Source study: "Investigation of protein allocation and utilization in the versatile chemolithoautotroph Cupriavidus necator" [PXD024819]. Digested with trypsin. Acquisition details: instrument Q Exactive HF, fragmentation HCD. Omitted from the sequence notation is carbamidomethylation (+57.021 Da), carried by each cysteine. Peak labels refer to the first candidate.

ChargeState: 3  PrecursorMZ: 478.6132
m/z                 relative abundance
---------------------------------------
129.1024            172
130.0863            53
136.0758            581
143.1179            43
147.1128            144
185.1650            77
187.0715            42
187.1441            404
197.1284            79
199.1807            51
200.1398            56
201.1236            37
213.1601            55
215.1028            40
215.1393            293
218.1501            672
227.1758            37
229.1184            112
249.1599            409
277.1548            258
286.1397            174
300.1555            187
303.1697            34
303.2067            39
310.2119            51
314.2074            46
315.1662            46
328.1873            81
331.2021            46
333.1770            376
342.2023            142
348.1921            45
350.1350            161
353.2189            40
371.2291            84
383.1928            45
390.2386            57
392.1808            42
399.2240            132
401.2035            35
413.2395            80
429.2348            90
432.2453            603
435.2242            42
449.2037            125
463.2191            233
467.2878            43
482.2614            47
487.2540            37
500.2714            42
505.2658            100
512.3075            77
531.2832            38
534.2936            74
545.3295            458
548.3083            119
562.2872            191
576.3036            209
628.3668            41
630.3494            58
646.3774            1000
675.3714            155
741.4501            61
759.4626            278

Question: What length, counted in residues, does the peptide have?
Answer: Its length is 13 residues.

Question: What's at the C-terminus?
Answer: It is lysine (K).

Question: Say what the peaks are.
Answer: 147.1128 y1, 218.1501 y2, 333.1770 y3, 432.2453 y4, 545.3295 y5, 646.3774 y6, 759.4626 y7, 277.1548 b2, 390.2386 b3, 505.2658 b4, 576.3036 b5, 675.3714 b6, 129.1024 y1-H2O, 130.0863 y1-NH3, 200.1398 y2-H2O, 201.1236 y2-NH3, 315.1662 y3-H2O, 628.3668 y6-H2O, 741.4501 y7-H2O, 371.2291 y7-H2O 2+, 487.2540 b4-H2O, 249.1599 a2, 548.3083 a5, 185.1650 int VI-CO, 187.0715 int DA, 187.1441 int IT-CO, 197.1284 int IT-H2O, 199.1807 int LL-CO, 213.1601 int VI, 215.1028 int VD, 215.1393 int IT, 227.1758 int LL, 229.1184 int LD, 286.1397 int DAV, 300.1555 int LDA, 314.2074 int VIT, 328.1873 int LVD, 342.2023 int LLD, 399.2240 int LDAV, 413.2395 int LLDA, 429.2348 int TLVD, 136.0758 Imm-Y

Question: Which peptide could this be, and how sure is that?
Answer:
1. YLLDAVITLVDAK (prob. 0.99)

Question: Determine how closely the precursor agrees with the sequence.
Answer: Theoretical m/z 478.6132; mass error 0.0 ppm.

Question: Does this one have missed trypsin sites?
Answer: No, none.

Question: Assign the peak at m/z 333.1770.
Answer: Ion y3 is the peak at m/z 333.1770: the last 3 residues (DAK), charge 1+.